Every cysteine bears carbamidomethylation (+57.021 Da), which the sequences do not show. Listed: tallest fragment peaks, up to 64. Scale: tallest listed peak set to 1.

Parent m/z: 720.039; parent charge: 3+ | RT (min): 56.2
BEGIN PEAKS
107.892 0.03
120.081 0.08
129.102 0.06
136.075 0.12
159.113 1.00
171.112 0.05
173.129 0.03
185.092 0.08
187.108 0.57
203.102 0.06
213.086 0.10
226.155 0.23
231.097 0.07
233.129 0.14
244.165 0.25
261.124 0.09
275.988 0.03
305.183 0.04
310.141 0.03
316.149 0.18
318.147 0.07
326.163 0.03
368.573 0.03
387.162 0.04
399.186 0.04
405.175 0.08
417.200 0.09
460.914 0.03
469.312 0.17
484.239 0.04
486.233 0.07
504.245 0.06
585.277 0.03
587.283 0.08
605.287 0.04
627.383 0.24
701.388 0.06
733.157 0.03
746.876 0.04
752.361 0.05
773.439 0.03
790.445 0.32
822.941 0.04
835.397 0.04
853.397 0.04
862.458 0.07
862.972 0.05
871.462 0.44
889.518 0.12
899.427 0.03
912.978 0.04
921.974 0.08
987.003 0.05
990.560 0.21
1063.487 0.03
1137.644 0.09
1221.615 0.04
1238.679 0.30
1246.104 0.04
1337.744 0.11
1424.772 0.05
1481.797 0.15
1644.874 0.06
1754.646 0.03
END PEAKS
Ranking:
1. SVETPYGSVTFTVYGTPKPK, 0.99
From protein: Protein NDRG2 (NDRG2, Q9UN36) | Protein positions: 42-61 | Precursor neutral mass: 2157.095 Da | Stretches of unproven order: S1-V2, G15-T16, P17-K18, P19-K20
Fragment assignments:
244.165: y2
469.312: y4
627.383: y6
790.445: y7
889.518: y8
990.560: y9
1137.644: y10
1238.679: y11
1337.744: y12
1424.772: y13
1481.797: y14
1644.874: y15
822.941: y15^2
871.462: y16^2
921.974: y17^2
187.108: b2
316.149: b3
417.200: b4
129.102: y1-H2O
226.155: y2-H2O
862.458: y16-H2O^2
912.978: y17-H2O^2
399.186: b4-H2O
159.113: a2
203.102: int ET-CO
213.086: int ET-H2O
231.097: int ET
233.129: int PY-CO
261.124: int PY
318.147: int PYG
405.175: int PYGS
504.245: int PYGSV
120.081: imm(F)
136.075: imm(Y)

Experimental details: Taxon: Homo sapiens. Acquired with HCD fragmentation.